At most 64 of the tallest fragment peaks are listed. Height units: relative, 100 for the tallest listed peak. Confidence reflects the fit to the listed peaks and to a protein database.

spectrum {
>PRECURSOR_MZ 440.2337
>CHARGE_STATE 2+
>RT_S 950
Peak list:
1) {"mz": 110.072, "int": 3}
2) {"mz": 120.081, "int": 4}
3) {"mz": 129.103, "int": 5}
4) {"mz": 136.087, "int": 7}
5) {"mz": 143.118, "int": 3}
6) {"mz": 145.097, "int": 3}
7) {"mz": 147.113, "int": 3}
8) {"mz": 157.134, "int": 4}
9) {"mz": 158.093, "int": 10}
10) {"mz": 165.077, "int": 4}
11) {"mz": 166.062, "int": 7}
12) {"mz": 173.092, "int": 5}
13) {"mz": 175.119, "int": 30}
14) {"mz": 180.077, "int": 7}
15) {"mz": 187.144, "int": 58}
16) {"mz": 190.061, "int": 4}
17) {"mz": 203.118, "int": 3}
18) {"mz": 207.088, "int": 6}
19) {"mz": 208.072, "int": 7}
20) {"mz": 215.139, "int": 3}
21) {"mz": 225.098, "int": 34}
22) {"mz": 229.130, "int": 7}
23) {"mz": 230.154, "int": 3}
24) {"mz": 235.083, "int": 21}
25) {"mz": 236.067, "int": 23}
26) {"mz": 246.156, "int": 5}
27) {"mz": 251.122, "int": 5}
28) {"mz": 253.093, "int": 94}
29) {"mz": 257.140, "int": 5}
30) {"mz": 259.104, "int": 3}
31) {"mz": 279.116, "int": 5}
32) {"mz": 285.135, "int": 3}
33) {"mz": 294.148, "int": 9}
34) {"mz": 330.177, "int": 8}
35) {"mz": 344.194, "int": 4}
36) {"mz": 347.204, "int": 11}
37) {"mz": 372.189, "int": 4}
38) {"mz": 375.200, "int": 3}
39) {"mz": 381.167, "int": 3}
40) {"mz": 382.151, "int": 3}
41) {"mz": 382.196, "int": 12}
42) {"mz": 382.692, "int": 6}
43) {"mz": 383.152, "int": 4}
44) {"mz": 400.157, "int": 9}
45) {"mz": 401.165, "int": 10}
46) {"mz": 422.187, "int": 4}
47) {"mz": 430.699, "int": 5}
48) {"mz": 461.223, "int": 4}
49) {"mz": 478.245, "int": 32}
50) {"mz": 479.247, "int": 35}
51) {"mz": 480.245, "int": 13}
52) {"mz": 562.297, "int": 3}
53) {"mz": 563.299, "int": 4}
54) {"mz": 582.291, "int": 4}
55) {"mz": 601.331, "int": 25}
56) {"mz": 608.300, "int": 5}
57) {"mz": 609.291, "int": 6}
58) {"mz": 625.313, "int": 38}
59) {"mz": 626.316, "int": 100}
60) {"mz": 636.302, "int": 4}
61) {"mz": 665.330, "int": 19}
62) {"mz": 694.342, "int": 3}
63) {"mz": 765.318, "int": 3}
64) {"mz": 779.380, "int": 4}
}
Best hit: TIGSNIM(ox)K
P(correct): 0.55
Precursor neutral mass: 878.453 Da
Annotated peaks: y1-H2O at 129.103 | y1 at 147.113 | a2 at 187.144 | b2 at 215.139 | y2 at 294.148 | y6-CH4SO at 601.331 | y6 at 665.330

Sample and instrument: The analysed material came from Moorella thermoacetica ATCC 39073. Sample details: strain: ATCC 39073. Protein cleavage by trypsin. Data were collected with HCD fragmentation on Orbitrap Fusion Lumos.